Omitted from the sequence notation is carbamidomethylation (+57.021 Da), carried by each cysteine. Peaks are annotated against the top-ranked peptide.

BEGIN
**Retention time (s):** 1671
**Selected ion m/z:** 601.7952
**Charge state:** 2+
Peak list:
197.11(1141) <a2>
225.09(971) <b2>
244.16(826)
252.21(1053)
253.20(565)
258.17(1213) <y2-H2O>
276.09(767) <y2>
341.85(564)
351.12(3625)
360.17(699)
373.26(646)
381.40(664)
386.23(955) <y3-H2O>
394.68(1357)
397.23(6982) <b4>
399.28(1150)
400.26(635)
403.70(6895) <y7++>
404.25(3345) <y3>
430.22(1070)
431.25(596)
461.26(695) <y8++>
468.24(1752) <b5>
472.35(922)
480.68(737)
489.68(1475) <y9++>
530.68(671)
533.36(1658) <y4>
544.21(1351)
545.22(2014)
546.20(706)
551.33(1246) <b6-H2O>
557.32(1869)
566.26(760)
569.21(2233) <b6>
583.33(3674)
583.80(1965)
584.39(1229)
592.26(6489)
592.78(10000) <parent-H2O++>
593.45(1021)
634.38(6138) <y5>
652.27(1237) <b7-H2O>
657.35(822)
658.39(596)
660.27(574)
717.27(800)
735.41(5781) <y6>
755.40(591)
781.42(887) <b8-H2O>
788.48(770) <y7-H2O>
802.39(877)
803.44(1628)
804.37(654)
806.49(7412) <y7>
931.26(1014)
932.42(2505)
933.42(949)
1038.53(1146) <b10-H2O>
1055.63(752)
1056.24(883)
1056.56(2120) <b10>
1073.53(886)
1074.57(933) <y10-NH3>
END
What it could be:
1. [Gln->pyro-Glu]-QIGDATTEKEK [99%]
PTMs: cyclisation to pyroglutamate on the N-terminus; Mass error: -5.6 ppm; Share of listed intensity explained: 57%; Bonds covered: 9 of 10; Stretches of unproven order: Q1-I2

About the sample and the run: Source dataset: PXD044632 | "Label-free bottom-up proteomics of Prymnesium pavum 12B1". The sample was taken from Prymnesium parvum. Conditions of this sample: strain: 12B1; material: lyophilized cell pellet; extract: tryptic peptides (urea/SDS lysate). For digestion, trypsin was used. MS/MS on Orbitrap Fusion, fragmentation by CID. MS2 resolution: low (0.5 m/z tolerance).